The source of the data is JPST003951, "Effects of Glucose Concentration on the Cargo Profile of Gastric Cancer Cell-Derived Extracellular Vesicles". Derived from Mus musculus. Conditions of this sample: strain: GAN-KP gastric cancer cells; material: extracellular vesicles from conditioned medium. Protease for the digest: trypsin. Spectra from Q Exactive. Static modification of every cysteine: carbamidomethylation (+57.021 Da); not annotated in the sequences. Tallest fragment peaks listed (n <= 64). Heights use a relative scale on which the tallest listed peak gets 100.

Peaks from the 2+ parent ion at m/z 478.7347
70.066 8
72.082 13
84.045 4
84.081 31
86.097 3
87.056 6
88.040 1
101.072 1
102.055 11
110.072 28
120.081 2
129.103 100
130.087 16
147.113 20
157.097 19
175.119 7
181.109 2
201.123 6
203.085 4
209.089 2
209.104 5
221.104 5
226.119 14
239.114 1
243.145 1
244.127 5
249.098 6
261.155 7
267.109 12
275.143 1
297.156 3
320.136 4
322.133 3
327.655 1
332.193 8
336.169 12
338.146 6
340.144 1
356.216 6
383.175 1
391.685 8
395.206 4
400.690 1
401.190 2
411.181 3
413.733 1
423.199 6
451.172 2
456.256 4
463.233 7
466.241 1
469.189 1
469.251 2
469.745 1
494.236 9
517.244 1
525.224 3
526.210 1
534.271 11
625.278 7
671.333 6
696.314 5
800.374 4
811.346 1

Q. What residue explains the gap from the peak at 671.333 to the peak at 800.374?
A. Observed difference: 129.041. Matching residue: glutamate (E). Residue mass: 129.043.

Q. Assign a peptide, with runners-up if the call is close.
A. GVEHAMANK 99%

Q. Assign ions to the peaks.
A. 147.113: y1, 261.155: y2, 332.193: y3, 463.233: y4, 534.271: y5, 671.333: y6, 336.169: y6^2+, 800.374: y7, 400.690: y7^2+, 157.097: b2, 423.199: b4, 494.236: b5, 625.278: b6, 696.314: b7, 130.087: y1-NH3, 243.145: y2-H2O, 244.127: y2-NH3, 517.244: y5-NH3, 327.655: y6-NH3^2+, 391.685: y7-H2O^2+, 129.103: a2, 395.206: a4, 466.241: a5, 181.109: HA-CO internal, 203.085: AM internal, 209.104: HA internal, 239.114: EH-CO internal, 249.098: EH-H2O internal, 267.109: EH internal, 320.136: EHA-H2O internal, 338.146: EHA internal, 340.144: HAM internal, 411.181: HAMA internal, 469.189: EHAM internal, 72.082: imm. V, 84.045: imm. E-H2O, 84.081: imm. K-NH3, 87.056: imm. N, 102.055: imm. E, 110.072: imm. H